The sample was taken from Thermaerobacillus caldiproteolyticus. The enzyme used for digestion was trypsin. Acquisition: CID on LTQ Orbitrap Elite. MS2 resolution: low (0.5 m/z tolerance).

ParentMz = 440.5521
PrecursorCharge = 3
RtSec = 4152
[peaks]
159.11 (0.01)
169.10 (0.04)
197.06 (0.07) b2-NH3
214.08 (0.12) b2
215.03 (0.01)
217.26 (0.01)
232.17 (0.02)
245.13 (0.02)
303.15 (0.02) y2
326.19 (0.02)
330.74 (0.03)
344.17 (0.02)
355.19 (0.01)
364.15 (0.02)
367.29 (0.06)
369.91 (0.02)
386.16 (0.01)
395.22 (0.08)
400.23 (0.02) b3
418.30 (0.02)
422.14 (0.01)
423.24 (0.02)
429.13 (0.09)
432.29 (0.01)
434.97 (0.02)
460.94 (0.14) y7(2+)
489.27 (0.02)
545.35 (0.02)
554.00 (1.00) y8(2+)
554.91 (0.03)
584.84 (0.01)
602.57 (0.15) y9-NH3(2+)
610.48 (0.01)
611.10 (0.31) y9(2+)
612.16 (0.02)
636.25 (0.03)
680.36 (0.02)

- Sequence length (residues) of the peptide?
  It has 10 residues.

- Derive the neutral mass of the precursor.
  By the relation M = (m/z − 1.00728) × 3, M is 1318.634 Da.

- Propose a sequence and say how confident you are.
  VNWMEEVEKR 0.99

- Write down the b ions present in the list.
  b2 and b3.

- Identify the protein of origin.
  Succinyl-diaminopimelate desuccinylase (HNR31_000615, A0A7W0BXB9), residues 4 to 13.